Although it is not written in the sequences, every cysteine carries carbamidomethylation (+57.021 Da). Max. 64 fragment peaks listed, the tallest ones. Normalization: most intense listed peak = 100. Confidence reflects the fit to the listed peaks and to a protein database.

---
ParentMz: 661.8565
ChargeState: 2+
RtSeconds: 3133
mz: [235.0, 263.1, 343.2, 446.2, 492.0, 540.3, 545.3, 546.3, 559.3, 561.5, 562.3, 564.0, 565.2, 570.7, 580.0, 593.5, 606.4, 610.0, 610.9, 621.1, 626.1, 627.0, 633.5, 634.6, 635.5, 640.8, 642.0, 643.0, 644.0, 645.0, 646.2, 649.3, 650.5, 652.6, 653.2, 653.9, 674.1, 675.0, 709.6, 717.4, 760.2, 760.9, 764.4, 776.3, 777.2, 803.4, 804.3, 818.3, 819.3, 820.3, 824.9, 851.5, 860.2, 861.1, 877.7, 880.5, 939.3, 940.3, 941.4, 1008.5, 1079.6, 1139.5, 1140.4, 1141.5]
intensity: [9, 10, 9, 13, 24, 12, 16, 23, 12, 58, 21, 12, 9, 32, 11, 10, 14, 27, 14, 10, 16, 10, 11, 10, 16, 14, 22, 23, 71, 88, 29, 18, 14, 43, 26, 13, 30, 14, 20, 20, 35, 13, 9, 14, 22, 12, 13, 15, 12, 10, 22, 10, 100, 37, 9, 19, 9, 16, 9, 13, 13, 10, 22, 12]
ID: SNLQYASLSALR
Probability: 0.99
Elemental formula: C57H95N17O19
Matched intensity: 15%
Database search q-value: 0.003
Neutral mass: 1321.698 Da
Residues whose order the peaks leave open: S1-N2, A6-S7, S9-R12
Fragment ions: 561.5 = y10++; 652.6 = precursor-H2O++; 717.4 = y7; 880.5 = y8; 606.4 = b5; 1008.5 = y9; 446.2 = y4; 559.3 = y5; 764.4 = b7

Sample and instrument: The digesting enzyme was trypsin. Fragmented by CID. Fragments were measured at unit resolution, so match them within 0.5 m/z.